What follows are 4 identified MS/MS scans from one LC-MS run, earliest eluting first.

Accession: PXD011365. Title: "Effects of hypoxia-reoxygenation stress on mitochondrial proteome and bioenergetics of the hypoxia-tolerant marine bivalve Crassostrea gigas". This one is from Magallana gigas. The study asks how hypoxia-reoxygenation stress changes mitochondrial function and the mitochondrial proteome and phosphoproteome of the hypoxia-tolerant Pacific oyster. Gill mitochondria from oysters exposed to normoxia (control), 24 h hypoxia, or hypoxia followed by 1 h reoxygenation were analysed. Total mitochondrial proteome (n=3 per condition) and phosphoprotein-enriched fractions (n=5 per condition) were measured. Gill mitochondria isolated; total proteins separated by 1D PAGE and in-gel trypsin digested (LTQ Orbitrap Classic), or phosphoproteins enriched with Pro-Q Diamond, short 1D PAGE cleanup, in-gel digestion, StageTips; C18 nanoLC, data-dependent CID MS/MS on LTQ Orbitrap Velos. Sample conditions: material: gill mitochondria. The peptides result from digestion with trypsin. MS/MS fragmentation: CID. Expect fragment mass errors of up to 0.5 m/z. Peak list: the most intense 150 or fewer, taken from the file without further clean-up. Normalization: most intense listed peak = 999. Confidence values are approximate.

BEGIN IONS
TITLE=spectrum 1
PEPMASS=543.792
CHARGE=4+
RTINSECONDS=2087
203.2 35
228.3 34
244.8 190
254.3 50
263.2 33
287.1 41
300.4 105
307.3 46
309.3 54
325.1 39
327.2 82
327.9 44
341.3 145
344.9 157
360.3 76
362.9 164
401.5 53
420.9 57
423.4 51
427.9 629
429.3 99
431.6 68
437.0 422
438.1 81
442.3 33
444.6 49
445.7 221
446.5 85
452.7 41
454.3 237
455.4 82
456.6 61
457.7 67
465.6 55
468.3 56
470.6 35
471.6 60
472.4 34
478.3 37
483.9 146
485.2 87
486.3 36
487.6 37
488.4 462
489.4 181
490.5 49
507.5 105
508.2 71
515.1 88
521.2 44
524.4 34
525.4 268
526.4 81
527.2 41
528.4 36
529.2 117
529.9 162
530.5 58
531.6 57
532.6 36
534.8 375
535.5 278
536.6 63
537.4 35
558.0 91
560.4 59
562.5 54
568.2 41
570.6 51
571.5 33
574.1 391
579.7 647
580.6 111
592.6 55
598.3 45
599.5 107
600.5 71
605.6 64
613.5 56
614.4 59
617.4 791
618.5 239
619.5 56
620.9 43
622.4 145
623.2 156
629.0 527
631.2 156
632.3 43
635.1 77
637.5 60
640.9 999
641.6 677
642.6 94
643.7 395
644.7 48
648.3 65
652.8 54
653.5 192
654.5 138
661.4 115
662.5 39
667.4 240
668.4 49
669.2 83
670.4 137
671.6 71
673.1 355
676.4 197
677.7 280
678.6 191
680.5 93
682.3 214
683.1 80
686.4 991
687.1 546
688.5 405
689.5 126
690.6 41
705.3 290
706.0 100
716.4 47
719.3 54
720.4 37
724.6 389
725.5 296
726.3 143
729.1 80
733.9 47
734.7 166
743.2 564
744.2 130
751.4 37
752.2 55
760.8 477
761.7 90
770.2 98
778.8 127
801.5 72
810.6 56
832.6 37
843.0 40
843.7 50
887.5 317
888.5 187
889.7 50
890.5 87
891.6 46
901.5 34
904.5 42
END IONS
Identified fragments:
686.4,b12^2+
617.4,y5
579.7,y10^2+
743.2,b13^2+
760.8,y13^2+
488.4,y4
688.5,y6
643.7,y11^2+
574.1,y15^3+
673.1,y18^3+
887.5,b8
525.4,b5
618.5,y5 13C
454.3,b4
653.5,b6
244.8,y4^2+
888.5,b8 13C
489.4,y4 13C
362.9,b7^2+
529.9,y9^2+
344.9,y6^2+
622.4,b11^2+
778.8,b14^2+
689.5,y6 13C
558.0,b10^2+
327.2,b6^2+
455.4,b4 13C
526.4,b5 13C
801.5,y7
254.3,b2
Ranking:
1) RPAEAQAYKVEQLAEGQRK | almost certain

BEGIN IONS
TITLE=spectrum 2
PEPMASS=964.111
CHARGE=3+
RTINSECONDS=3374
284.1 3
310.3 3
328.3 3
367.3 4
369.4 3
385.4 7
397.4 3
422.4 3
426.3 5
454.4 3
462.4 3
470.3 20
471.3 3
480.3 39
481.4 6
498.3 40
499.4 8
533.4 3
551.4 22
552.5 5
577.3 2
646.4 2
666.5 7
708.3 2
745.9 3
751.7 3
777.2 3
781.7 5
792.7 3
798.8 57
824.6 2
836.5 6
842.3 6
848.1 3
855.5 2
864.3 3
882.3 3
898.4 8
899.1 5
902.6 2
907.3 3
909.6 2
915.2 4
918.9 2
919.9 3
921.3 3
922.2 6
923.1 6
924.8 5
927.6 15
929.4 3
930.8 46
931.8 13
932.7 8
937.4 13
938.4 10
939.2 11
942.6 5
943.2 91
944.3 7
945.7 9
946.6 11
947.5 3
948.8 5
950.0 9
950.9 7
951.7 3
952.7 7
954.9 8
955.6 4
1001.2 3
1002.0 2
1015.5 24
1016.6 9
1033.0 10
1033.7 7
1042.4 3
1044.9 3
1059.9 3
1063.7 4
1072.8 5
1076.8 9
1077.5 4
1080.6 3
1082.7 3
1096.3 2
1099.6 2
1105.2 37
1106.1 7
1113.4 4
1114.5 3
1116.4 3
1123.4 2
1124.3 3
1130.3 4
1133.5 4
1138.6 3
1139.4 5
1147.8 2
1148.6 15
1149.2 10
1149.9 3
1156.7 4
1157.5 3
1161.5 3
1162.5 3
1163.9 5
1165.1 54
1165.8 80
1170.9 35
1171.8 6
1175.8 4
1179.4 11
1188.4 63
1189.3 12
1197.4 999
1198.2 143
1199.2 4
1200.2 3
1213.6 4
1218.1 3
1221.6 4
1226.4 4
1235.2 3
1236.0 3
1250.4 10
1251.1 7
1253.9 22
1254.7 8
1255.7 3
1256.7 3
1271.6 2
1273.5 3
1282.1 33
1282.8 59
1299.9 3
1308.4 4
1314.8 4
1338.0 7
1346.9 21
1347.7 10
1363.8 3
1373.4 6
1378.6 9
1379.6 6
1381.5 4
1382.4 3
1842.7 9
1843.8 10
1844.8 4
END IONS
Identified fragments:
1197.4,y22^2+
498.3,b5
480.3,b5-H2O
1105.2,y20^2+
1170.9,b23^2+
1282.1,y24^2+
1015.5,y8
1253.9,y23^2+
551.4,y4
1346.9,y25^2+
470.3,a5
1016.6,y8 13C
499.4,b5 13C
481.4,b5-H2O 13C
552.5,y4 13C
Ranking:
1) TPEGLPSGSFGPTTAGRM[Oxidation]DSYVDEFQK | highly likely

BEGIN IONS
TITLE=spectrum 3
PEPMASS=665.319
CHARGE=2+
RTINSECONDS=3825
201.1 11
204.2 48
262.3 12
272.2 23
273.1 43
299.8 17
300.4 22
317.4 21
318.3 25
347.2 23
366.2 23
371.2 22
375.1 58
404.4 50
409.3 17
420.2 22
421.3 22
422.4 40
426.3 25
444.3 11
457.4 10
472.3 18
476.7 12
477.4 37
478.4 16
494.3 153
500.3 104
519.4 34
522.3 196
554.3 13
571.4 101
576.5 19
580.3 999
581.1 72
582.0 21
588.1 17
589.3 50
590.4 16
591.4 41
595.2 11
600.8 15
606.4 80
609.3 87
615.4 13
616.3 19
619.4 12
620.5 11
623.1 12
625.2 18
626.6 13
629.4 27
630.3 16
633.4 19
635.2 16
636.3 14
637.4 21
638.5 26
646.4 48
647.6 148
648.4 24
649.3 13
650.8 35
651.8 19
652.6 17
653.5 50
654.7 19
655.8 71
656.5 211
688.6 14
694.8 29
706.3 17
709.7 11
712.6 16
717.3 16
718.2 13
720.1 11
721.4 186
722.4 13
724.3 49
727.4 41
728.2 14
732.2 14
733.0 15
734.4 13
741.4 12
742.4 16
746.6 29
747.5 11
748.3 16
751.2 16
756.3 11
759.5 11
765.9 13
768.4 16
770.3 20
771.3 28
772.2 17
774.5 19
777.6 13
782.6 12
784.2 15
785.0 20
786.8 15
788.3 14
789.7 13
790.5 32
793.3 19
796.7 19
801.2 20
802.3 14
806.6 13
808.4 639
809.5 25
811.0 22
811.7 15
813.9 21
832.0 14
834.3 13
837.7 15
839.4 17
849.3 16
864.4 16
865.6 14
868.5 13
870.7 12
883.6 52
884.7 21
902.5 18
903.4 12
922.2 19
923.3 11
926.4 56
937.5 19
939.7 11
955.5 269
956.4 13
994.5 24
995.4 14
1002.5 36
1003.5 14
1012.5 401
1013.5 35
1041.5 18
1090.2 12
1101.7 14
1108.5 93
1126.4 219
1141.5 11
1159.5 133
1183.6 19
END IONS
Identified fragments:
580.3,y11^2+
808.4,y8
1012.5,y10
955.5,y9
1126.4,b11
656.5,prec-H2O^2+
522.3,b5
721.4,y7
494.3,a5
1159.5,y11
571.4,y11-H2O^2+
1108.5,b11-H2O
609.3,b6
606.4,y6
375.1,b4
926.4,b9
589.3,y6-NH3
404.4,y4
724.3,b7
204.2,y2
591.4,b6-H2O
1013.5,b10
519.4,y5
790.5,y8-H2O
809.5,y8 13C
318.3,b3
994.5,y10-H2O
347.2,a4
317.4,y3
590.4,y6-NH3 13C
956.4,y9 13C
722.4,y7 13C
Ranking:
1) GIFGFSDSDSIGK | almost certain

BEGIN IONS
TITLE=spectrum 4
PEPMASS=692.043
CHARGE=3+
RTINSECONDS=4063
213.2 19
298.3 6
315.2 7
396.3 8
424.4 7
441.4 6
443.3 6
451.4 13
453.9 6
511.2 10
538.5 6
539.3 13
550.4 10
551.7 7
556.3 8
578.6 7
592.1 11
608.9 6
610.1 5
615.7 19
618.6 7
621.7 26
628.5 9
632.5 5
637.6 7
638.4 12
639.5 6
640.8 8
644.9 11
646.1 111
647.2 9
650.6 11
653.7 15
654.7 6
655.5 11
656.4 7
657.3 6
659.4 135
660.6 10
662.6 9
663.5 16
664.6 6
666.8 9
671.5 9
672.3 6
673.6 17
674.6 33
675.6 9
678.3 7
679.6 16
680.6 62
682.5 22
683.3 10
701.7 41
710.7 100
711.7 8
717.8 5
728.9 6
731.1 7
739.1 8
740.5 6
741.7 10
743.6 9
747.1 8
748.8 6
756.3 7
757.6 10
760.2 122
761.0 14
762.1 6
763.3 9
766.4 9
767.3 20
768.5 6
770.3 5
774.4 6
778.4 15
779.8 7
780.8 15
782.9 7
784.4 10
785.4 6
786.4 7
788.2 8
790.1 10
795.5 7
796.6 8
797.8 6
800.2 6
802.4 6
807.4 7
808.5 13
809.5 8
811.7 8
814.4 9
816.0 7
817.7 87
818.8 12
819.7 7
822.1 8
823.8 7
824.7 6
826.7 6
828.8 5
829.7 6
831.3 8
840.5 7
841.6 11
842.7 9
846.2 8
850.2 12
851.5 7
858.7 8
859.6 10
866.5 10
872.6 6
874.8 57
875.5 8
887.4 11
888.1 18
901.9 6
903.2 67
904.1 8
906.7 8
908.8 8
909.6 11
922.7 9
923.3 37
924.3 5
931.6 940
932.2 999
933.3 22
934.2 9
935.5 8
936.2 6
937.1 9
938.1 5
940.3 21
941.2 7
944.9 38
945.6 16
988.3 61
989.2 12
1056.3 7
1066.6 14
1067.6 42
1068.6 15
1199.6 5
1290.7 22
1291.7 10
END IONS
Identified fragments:
931.6,y17^2+
659.4,y18^3+
760.2,y13^2+
646.1,y11^2+
710.7,y12^2+
817.7,y14^2+
903.2,y16^2+
988.3,y18^2+
874.8,y15^2+
621.7,y17^3+
1290.7,y11
1291.7,y11 13C
Ranking:
1) VLGGNDVEPSSLKDLVYLR | almost certain